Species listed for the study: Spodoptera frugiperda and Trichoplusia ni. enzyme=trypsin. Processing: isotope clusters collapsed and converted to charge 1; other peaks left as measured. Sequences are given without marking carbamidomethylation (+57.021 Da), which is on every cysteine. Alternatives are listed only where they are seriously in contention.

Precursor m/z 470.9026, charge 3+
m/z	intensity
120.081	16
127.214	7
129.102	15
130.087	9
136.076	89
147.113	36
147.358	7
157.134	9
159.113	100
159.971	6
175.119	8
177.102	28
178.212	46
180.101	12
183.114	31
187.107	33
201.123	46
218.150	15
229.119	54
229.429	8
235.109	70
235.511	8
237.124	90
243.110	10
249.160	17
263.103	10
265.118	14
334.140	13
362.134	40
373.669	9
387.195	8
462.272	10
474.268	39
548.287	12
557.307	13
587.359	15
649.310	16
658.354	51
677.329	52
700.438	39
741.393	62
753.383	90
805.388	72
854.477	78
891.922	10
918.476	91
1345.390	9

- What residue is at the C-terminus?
  Lysine, K.

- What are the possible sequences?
  1. LDTYLM(ox)TTHTAK (99%)

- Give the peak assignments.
  y1 147.113
y2 218.150
y5 557.307
y6 658.354
y7 805.388
y8 918.476
y11^2+ 649.310
b2 229.119
y1-18 129.102
y1-17 130.087
y7-64 741.393
y8-64 854.477
a2 201.123
immonium Y 136.076

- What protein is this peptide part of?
  SFRICE_002387 (SFRICE_002387, A0A2H1WKZ7, Spodoptera frugiperda), residues 40 to 51; number of other genes with the same peptide: 2.